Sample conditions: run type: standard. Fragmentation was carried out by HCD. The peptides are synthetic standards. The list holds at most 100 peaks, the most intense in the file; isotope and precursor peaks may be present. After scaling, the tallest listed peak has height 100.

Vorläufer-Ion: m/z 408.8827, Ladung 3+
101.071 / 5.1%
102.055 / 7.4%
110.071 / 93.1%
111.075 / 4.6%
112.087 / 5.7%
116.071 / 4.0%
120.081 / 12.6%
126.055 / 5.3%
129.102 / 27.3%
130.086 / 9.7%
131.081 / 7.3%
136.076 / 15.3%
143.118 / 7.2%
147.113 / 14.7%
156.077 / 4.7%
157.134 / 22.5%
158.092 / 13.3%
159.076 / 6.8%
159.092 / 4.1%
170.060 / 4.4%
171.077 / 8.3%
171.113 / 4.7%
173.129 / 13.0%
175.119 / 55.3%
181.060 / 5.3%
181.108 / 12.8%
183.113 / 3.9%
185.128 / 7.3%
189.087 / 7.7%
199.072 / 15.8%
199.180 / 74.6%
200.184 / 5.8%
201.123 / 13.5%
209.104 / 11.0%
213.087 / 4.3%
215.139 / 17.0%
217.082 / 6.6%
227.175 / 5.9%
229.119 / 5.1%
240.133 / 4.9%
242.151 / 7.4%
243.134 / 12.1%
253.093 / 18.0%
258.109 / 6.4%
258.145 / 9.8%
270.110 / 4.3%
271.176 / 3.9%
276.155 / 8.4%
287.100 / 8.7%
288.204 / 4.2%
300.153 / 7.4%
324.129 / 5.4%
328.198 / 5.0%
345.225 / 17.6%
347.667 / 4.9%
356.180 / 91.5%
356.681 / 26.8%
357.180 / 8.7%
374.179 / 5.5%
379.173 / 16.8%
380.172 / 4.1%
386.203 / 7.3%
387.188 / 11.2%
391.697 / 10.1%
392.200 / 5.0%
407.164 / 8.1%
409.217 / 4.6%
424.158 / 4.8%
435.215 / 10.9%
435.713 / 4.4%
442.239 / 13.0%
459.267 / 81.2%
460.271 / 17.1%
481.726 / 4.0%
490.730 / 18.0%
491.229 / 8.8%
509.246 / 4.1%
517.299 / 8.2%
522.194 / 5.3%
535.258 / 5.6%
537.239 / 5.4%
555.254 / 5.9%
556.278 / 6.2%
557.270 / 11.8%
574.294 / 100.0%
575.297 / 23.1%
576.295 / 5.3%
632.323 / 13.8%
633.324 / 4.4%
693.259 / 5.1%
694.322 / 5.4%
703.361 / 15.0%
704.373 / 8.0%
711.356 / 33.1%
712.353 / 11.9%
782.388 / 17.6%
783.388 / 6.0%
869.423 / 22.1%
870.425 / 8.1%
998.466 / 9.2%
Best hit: LIESAHDNGLR (confidence 99%)
Molecular formula: C51H85N17O18 | Calculated mass: 1223.6258 Da | Mass error: +0.3 ppm | Matched intensity: 72% | Cleavages seen: 10 of 10
Matched peaks:
Imm-E: 102.055
Imm-H: 110.071
Imm-H iso1: 111.075
Imm-R-NH3: 112.087
int(SA-CO): 131.081
int(GL-CO): 143.118
y1-NH3: 158.092
int(SA): 159.076
int(GL): 171.113
y1: 175.119
int(AH-CO): 181.108
int(ES-CO): 189.087
int(ES-H2O): 199.072
a2: 199.180
a2 iso1: 200.184
int(AH): 209.104
int(IE-CO): 215.139
int(ES): 217.082
b2: 227.175
int(IE): 243.134
int(HD): 253.093
y2-NH3: 271.176
int(DNG): 287.100
y2: 288.204
int(AHD): 324.129
y3-NH3: 328.198
y3: 345.225
y6-NH3 2+: 347.667
y6 2+: 356.180
y6 2+ iso1: 356.681
y6 2+ iso2: 357.180
y7 2+: 391.697
y7 2+ iso1: 392.200
int(HDNG): 424.158
y8 2+: 435.215
y8 2+ iso1: 435.713
y4-NH3: 442.239
y4: 459.267
y4 iso1: 460.271
y9-H2O 2+: 490.730
y9-H2O 2+ iso1: 491.229
y10 2+: 556.278
y5-NH3: 557.270
y5: 574.294
y5 iso1: 575.297
y5 iso2: 576.295
y6-NH3: 694.322
y6: 711.356
y7: 782.388
y7 iso1: 783.388
y8: 869.423
y8 iso1: 870.425
y9: 998.466